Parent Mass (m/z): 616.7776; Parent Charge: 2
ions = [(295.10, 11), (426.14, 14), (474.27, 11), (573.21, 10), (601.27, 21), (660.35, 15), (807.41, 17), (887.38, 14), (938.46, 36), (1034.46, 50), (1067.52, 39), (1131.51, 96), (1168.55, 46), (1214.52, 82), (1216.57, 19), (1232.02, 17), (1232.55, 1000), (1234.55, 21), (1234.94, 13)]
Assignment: TPFKWFMEM[+15.9949]
Estimated confidence: firm, 99%
Error: +0.0 ppm; Backbone bonds with an ion: 8 of 8; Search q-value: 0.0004; Measured neutral mass: 1231.541 Da; Residues the ladder does not order: none
Annotated peaks:
mz,ion
295.10,y2
426.14,y3
474.27,b4
573.21,y4
660.35,b5
807.41,b6
887.38,y6
938.46,b7
1034.46,y7
1067.52,b8
1131.51,y8
1232.55,parent

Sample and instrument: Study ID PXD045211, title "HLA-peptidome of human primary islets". Taxonomy: Homo sapiens. The sample: material: pancreatic islets; clinical group: non-diabetic donor; treatment: none (untreated); extract: HLA class I-bound peptides (W6/32 immunoprecipitation). Protease: none. Acquisition was done on timsTOF SCP.